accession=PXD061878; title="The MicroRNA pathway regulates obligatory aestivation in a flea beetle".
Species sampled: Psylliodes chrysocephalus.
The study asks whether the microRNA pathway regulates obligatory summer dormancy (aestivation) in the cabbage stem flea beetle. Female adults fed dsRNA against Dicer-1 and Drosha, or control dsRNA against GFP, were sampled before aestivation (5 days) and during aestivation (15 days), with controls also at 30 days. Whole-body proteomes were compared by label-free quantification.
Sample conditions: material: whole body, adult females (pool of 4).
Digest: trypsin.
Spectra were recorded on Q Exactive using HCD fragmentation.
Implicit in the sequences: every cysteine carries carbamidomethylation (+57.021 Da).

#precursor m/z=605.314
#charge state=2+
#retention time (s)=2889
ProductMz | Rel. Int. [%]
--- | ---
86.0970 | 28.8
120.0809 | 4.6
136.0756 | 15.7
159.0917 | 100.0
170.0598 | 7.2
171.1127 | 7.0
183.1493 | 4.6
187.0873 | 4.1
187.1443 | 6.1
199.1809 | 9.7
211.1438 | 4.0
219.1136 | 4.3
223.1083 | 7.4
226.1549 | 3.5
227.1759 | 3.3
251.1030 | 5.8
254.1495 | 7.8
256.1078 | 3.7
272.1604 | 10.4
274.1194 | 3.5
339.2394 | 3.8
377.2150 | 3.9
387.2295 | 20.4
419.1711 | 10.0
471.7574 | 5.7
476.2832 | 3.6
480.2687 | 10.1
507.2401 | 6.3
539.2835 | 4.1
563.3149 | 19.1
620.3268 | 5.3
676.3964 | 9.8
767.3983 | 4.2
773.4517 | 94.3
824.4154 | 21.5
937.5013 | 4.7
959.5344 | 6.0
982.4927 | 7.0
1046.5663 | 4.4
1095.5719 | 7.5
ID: YSWPLSVTTR (prob. 0.99)
PTMs: none | Formula: C56H84N14O16 | Theoretical neutral mass: 1208.6190 Da | Matched intensity: 73% | Protein: Uncharacterized protein (PSYICH_LOCUS8518, A0A9P0GG61) | Measured neutral mass: 1208.613 Da
Annotation:
377.2150 → y3 +TTR
476.2832 → y4 +V
563.3149 → y5 +S
676.3964 → y6 +L
773.4517 → y7 +P
387.2295 → y7^2
959.5344 → y8 +W
480.2687 → y8^2
1046.5663 → y9 +S
251.1030 → b2 +YS
471.7574 → y8-NH3^2
419.1711 → b3-H2O
223.1083 → a2
183.1493 → int(PL-CO)
211.1438 → int(PL)
256.1078 → int(SW-H2O)
274.1194 → int(SW)
86.0970 → imm(L/I)
136.0756 → imm(Y)
159.0917 → imm(W)